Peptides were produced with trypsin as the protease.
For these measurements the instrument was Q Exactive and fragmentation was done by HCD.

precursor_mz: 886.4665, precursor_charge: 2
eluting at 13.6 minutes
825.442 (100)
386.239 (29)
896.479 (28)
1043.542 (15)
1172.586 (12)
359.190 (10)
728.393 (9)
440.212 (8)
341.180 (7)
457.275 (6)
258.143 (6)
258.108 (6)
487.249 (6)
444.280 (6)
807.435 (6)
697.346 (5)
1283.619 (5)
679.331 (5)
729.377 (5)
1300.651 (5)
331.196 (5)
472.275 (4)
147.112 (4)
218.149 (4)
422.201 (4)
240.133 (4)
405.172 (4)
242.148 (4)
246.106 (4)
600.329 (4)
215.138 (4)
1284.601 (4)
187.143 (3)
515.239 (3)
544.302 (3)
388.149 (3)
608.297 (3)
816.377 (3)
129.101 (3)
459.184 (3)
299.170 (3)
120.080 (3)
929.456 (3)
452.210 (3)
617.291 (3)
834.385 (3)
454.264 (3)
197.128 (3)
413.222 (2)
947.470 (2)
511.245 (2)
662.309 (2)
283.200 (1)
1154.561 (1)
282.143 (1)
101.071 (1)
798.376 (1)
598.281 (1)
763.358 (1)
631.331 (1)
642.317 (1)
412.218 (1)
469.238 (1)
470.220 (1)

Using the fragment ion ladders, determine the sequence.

Precursor record: m/z 886.4665 | charge 2+ | neutral mass 1770.918 Da.

y ladder, read from the C-terminal end, beginning with water plus a proton (19.018):
y1 147.112: +128.094 = K
y2 218.149: +71.037 = A
y4 386.239: +168.090 = a gap that fits A + P (order open)
y5 457.275: +71.036 = A
y6 544.302: +87.027 = S
y7 631.331: +87.029 = S
y8 728.393: +97.062 = P
y9 825.442: +97.049 = P
y10 896.479: +71.037 = A
y11 1043.542: +147.063 = F
y12 1172.586: +129.044 = E
y13 1300.651: +128.065 = Q
Subtract the last y ion from the whole peptide (MH+): 471.27 = unidentified residues

In the b series, reading runs from the N-terminus and begins at a proton (1.007):
b2 215.138: +214.131 = a gap that fits L/I + T (order open)
b4 359.190: +144.052 = a gap that fits G + S (order open)
b5 472.275: +113.085 = L/I
b6 600.329: +128.054 = Q
b7 729.377: +129.048 = E
b9 947.470: +218.093 = a gap that fits A + F (order open)

Result: <gap 214.131><gap 144.052>LQEFAPPSSA<gap 168.090>AK, incomplete where a mass is shown. Read L as L or I.

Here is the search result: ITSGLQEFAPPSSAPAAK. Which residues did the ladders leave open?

- IT: calculated 214.132, observed 214.131
- SG: calculated 144.053, observed 144.052
- PA: calculated 168.090, observed 168.090
The peptide's calculated mass is 1770.915 Da.

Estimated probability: 0.99
Assignments:
ion	m/z
y9	825.442
y4	386.239
y10	896.479
y11	1043.542
y12	1172.586
b4	359.190
y8	728.393
internal-PPSSA	440.212
b4-H2O	341.180
y5	457.275
internal-SGL	258.143
internal-QE	258.108
a5	444.280
y9-H2O	807.435
y13-NH3	1283.619
b7	729.377
y13	1300.651
a4	331.196
b5	472.275
y1	147.112
y2	218.149
internal-APA	240.133
internal-QEF	405.172
internal-LQ	242.148
internal-TSG	246.106
b6	600.329
b2	215.138
a2	187.143
y6	544.302
y1-H2O	129.101
internal-GLQ	299.170
imm. F	120.080
b9-H2O	929.456
b5-H2O	454.264
b2-H2O	197.128
y9 2+	413.222
b9	947.470
internal-PSSAPA	511.245
y12-H2O	1154.561
internal-PPS	282.143
imm. Q	101.071
y7	631.331
y13-NH3 2+	642.317